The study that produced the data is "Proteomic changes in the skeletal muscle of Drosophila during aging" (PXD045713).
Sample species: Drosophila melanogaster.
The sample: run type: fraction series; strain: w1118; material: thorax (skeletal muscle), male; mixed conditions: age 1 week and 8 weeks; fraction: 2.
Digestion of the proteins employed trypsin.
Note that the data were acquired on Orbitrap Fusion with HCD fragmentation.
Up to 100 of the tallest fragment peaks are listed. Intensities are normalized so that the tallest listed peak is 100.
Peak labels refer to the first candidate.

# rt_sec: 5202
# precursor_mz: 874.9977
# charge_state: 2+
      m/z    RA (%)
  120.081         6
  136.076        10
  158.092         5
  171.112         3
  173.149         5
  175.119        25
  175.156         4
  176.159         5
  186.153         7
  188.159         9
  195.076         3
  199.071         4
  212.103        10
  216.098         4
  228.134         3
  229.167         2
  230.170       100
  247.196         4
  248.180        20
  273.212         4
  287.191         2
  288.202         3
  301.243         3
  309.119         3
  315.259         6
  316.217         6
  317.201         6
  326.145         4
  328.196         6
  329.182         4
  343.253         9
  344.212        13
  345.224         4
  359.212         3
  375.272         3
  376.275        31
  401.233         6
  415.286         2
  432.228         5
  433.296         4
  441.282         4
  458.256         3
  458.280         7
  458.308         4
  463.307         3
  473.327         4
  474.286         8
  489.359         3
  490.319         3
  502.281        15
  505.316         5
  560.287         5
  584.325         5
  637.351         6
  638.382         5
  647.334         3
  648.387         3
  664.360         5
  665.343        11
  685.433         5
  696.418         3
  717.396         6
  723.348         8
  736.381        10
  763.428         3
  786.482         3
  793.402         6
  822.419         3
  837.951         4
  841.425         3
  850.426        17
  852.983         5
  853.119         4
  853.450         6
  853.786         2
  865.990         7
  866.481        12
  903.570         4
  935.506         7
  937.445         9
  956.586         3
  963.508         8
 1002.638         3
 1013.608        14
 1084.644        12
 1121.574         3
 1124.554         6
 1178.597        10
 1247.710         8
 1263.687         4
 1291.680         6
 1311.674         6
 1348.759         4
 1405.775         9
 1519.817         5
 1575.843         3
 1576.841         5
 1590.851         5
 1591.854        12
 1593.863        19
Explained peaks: {"y1+ +R": 175.12, "y2+ +L": 288.20, "y3+ +G": 345.22, "y4+ +I": 458.31, "y7+ +GGL": 685.43, "y8+ +T": 786.48, "y10+ +GI": 956.59, "y11+ +G": 1013.61, "y12+ +A": 1084.64, "y13+ +Y": 1247.71, "y14+ +T": 1348.76, "y15+ +G": 1405.78, "b1+ +(tmt)-N": 344.21, "b2+ +G": 401.23, "b3+ +T": 502.28, "b4+ +Y": 665.34, "b5+ +A": 736.38, "b6+ +G": 793.40, "b7+ +G": 850.43, "b8+ +I": 963.51, "b10+ +TG": 1121.57, "b11+ +G": 1178.60, "b12+ +L": 1291.68, "y1-NH3+": 158.09, "y3-NH3+": 328.20, "y4-NH3+": 441.28, "b4-H2O+": 647.33, "a1+": 316.22, "a3+": 474.29, "a4+": 637.35, "a8+": 935.51, "a12+": 1263.69, "prec-H2O++": 865.99, "prec-NH3++": 866.48, "int(TGG)": 216.10, "int(GGI)": 228.13, "int(GGIT)": 329.18, "Imm-Y": 136.08, "tag ion": 230.17}
Candidates:
  (tmt)-NGTYAGGITGGLIGLR (confidence 0.99)
Modified residues: a TMT 6/10/11-plex tag on the N-terminus
Chemical formula: C74[13C]4H130N21[15N]O23
Monoisotopic mass: 1747.9784 Da
Precursor error: +1.4 ppm
Cleavages seen: 15 of 15
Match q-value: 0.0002
From protein: Mitochondrial import inner membrane translocase subunit Tim22 (Tim22, Q8IN78)
Protein positions: 153-168
Organism: Drosophila melanogaster
Measured neutral mass: 1747.981 Da